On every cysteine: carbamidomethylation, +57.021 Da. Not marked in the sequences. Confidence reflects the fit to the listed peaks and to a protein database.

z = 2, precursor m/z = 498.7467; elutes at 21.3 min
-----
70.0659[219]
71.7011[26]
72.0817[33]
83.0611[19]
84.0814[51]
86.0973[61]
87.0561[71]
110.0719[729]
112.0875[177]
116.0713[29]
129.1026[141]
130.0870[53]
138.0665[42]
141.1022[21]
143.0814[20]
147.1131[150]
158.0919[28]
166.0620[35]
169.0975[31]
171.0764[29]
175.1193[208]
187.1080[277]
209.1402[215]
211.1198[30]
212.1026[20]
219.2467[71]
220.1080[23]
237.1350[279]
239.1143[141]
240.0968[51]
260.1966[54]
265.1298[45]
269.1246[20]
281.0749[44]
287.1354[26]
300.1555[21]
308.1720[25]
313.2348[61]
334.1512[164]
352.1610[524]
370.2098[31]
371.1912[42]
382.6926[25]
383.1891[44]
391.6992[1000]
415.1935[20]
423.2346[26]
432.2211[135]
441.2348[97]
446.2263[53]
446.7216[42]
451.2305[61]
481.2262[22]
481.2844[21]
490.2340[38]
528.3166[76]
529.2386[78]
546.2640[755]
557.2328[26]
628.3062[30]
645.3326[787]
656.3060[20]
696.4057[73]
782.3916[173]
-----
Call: DVHVNGAER
Assignment confidence: 0.99
Could also be: none found
Mods: none; Error: +0.4 ppm; Cleavages seen: 6 of 8; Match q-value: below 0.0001; Observed mass: 995.479 Da; Residues whose order the peaks leave open: G6-E8
Marked peaks: immonium V 72.0817; immonium N 87.0561; immonium H 110.0719; immonium R-17 112.0875; y1-17 158.0919; y1 175.1193; a2 187.1080; int(VH-28) 209.1402; int(VH) 237.1350; y2-17 287.1354; b3-18 334.1512; b3 352.1610; y7-18^2 382.6926; y7-17^2 383.1891; y7^2 391.6992; y4-17 415.1935; a4 423.2346; y4 432.2211; y8^2 441.2348; b4 451.2305; prec-17^2 490.2340; y5-17 529.2386; y5 546.2640; y6-17 628.3062; y6 645.3326; y7 782.3916

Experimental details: Sample origin: Drosophila melanogaster. Recorded for this sample: material: flight muscle. Proteins were proteolysed with trypsin. The peptide ions were fragmented by HCD; the mass spectrometer was Q Exactive HF.